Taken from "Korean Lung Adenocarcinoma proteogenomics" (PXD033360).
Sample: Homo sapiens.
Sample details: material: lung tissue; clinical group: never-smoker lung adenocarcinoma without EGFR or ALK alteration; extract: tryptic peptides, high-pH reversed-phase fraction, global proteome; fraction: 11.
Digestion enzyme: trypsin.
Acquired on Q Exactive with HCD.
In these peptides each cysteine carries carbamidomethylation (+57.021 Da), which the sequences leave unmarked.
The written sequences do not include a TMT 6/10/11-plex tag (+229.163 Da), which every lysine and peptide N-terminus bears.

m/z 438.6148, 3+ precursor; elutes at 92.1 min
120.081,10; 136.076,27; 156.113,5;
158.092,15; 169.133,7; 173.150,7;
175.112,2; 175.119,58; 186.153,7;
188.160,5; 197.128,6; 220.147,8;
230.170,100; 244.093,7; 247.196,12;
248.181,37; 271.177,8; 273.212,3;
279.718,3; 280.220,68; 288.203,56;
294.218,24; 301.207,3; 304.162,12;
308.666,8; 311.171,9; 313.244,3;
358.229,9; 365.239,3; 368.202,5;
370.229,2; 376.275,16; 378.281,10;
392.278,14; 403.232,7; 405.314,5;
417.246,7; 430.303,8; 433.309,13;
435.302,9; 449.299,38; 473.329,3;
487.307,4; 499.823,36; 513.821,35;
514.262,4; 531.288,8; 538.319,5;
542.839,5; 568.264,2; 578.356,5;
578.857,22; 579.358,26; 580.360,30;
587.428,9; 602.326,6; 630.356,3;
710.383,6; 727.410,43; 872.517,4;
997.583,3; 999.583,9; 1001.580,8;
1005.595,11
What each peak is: 158.092 (y1-NH3), 175.119 (y1), 230.170 (whole tag), 271.177 (y2-NH3), 288.203 (y2), 294.218 (b1^2), 311.171 (internal PVN), 392.278 (b3^2), 417.246 (y3), 449.299 (b4^2), 513.821 (b5^2), 514.262 (y4-NH3), 531.288 (y4), 587.428 (b1), 630.356 (y5), 710.383 (y6-NH3), 727.410 (y6)
Best match: KPVNELR [secure]
Monoisotopic mass: 1312.8233 Da | Error: -0.5 ppm | Matched intensity: 46% | Cleavages seen: 6 of 6 | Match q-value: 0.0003 | Protein: Transforming growth factor-beta receptor-associated protein 1 (TGFBRAP1, Q8WUH2) | Protein's organism: Homo sapiens | Stretches of unproven order: none